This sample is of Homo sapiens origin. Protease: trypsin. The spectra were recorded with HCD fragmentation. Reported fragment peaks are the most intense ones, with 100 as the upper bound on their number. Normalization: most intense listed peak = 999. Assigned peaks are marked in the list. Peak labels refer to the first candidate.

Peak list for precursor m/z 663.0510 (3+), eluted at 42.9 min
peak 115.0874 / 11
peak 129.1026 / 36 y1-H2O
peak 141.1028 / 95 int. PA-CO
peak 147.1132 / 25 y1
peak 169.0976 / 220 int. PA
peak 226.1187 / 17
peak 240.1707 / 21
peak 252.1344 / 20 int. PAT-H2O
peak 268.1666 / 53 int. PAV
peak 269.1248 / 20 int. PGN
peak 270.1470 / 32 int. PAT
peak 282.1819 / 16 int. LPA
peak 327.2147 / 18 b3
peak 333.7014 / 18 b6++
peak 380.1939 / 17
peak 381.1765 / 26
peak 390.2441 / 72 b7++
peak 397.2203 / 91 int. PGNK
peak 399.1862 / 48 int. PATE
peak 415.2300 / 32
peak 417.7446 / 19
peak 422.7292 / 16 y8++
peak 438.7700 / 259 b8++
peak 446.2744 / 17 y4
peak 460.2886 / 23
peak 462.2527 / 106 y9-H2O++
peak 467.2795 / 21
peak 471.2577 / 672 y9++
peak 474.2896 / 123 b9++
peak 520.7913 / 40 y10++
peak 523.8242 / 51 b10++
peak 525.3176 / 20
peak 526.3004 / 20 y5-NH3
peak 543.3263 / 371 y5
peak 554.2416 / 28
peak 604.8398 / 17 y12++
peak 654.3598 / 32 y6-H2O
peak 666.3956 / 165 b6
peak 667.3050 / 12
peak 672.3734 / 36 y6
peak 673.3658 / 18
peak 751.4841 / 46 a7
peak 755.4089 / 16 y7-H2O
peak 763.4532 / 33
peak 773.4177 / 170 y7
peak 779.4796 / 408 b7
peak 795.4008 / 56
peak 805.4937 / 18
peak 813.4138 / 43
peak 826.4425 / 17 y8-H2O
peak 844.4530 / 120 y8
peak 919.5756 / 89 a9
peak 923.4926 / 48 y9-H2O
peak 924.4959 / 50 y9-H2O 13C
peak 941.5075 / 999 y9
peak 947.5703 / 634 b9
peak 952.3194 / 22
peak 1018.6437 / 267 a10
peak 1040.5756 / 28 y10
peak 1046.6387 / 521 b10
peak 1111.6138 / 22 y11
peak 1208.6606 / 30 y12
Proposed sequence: GLRPLELPAVPATEPGNKK
ID confidence: 0.99
Mods: none
Formula: C89H151N25O26
Explained intensity: 93%
Bonds covered: 12 of 18
Protein's organism: Homo sapiens
Observed mass: 1986.131 Da